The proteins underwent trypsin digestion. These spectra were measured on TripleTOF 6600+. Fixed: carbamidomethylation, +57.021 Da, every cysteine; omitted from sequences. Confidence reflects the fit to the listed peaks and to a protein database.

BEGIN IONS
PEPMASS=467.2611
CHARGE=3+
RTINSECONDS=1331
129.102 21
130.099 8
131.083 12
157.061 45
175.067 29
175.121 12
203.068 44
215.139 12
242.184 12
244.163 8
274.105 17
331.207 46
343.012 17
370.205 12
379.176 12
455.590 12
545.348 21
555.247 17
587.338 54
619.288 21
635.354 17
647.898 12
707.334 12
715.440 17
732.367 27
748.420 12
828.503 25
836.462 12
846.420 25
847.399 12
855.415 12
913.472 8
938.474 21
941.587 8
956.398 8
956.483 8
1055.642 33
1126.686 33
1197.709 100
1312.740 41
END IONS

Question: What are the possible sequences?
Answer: SDAANLLKPMLAR
Confidence in the match: confident, 99%

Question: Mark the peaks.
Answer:
* 175.12 = y(1)
* 203.07 = b(2)
* 274.11 = b(3)
* 555.25 = b(6)-NH3
* 587.34 = y(5)
* 715.44 = y(6)
* 828.50 = y(7)
* 941.59 = y(8)
* 1055.64 = y(9)
* 1126.69 = y(10)
* 1197.71 = y(11)
* 1312.74 = y(12)